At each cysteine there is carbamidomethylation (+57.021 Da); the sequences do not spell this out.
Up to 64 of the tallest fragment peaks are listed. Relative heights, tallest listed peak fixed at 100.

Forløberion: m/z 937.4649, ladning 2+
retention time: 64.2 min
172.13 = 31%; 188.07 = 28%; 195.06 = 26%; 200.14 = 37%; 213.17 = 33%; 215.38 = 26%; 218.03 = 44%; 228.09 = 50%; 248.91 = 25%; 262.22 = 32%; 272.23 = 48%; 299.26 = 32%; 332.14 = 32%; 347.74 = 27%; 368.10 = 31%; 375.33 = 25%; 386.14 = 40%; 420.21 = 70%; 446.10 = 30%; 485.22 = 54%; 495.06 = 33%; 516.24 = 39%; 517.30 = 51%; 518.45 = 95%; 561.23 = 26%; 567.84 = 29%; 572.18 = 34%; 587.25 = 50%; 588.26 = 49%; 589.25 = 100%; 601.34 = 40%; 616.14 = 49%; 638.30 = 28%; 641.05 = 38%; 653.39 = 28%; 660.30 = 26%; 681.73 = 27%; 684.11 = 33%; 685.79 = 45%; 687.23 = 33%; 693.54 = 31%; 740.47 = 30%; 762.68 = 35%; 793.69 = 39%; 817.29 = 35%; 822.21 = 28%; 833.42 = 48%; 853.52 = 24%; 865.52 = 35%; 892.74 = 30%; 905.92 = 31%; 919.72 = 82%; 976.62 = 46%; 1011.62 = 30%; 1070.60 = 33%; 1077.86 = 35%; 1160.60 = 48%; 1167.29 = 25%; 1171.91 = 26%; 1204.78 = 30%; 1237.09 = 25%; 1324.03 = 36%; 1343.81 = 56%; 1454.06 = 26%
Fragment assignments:
272.23,y2 +PR
589.25,y5 +M(ox)GL
1160.60,y12
386.14,b3 +TFH
601.34,b6 +TGG
Candidate: TFHTGGIAGGGDITM(ox)GLPR, 90%
PTMs: oxidation on M15
Calculated mass: 1872.9152 Da
Precursor mass error: +0.0 ppm
Backbone bonds with an ion: 5 of 18
Protein match: DNA-directed RNA polymerase subunit beta' (rpoC, Q9RVW0)
Residues: 1257-1275
Residues whose order the peaks leave open: T1-H3, T4-G6, A8-T14, M15-L17, P18-R19

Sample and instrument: The digesting enzyme was trypsin. Frag. method: HCD. The fragment scans are low resolution (about ±0.5 m/z).